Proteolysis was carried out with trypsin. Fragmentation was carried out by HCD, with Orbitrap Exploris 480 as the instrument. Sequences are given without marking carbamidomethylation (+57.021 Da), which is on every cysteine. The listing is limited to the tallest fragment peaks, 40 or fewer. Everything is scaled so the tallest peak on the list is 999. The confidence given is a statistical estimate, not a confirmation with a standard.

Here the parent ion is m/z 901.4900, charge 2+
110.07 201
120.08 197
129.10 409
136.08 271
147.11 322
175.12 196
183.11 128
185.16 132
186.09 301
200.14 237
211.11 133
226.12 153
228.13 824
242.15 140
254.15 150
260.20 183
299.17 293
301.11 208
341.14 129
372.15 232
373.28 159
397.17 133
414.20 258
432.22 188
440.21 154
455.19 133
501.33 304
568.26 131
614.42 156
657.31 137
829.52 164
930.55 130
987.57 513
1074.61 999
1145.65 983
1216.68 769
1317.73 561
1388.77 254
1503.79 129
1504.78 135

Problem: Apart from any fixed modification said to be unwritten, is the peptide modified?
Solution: No, none to report.

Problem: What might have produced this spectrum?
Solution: LNADATAASGTTNLGALLK (99%)

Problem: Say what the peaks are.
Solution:
| m/z | ion |
|---|---|
| 129.10 | y1-H2O |
| 147.11 | y1 |
| 186.09 | NA internal |
| 200.14 | a2 |
| 211.11 | b2-NH3 |
| 228.13 | b2 |
| 242.15 | LGA internal |
| 260.20 | y2 |
| 299.17 | b3 |
| 301.11 | NAD internal |
| 372.15 | NADA internal |
| 373.28 | y3 |
| 397.17 | b4-NH3 |
| 414.20 | b4 |
| 501.33 | y5 |
| 568.26 | b6-H2O |
| 614.42 | y6 |
| 657.31 | b7 |
| 829.52 | y8 |
| 930.55 | y9 |
| 987.57 | y10 |
| 1074.61 | y11 |
| 1145.65 | y12 |
| 1216.68 | y13 |
| 1317.73 | y14 |
| 1388.77 | y15 |
| 1503.79 | y16 |
| 1504.78 | y16 isotope |

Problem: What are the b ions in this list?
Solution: b2, b3, b4 and b7.